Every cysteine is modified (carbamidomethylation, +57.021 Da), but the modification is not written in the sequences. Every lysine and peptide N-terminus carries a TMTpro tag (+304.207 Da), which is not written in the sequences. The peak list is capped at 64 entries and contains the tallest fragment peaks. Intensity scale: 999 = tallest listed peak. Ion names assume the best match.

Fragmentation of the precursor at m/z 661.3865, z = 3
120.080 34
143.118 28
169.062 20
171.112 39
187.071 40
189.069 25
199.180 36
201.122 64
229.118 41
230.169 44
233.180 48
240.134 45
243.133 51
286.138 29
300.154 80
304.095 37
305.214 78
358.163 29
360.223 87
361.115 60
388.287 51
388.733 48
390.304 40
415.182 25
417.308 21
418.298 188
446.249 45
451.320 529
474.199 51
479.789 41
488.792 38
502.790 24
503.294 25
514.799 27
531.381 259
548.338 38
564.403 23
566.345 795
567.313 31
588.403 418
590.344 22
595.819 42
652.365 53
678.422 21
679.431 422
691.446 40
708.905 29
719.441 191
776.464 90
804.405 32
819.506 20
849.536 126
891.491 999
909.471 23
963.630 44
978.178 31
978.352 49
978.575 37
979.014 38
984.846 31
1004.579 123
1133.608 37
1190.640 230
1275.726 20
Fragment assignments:
451.32: y1+ +K
566.35: y2+ +D
679.43: y3+ +I
849.54: y5+ +GL
978.58: y6+ +E
418.30: b1+ +L
531.38: b2+ +L
588.40: b3+ +G
719.44: b4+ +M
776.46: b5+ +G
891.49: b6+ +D
1004.58: b7+ +I
1133.61: b8+ +E
1190.64: b9+ +G
548.34: y2-H2O+
390.30: a1+
691.45: a4+
143.12: LG-CO internal
169.06: EG-H2O internal
171.11: LG internal
187.07: EG internal
189.07: GM internal
201.12: DI-CO internal
229.12: DI internal
243.13: IE internal
286.14: GDI internal
300.15: IEG internal
304.10: MGD internal
358.16: DIE internal
361.12: GMGD internal
415.18: GDIE internal
305.21: cleaved tag
Candidates, best first:
  LLGMGDIEGLIDK	0.99
Mass error: -1.9 ppm; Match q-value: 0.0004; Protein: Signal recognition particle subunit SRP54 (SRP54, P61011); Residues: 294-306; Precursor neutral mass: 1981.138 Da; Residues the ladder does not order: none

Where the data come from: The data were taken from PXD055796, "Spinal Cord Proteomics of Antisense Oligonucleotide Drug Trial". The sample comes from Homo sapiens. Recorded for this sample: run type: fraction series; material: spinal cord tissue; extract: high-pH reversed-phase peptide fraction; fraction: 05. Enzymatic digestion was performed using trypsin. The instrument was Orbitrap Astral, and the fragmentation method was HCD.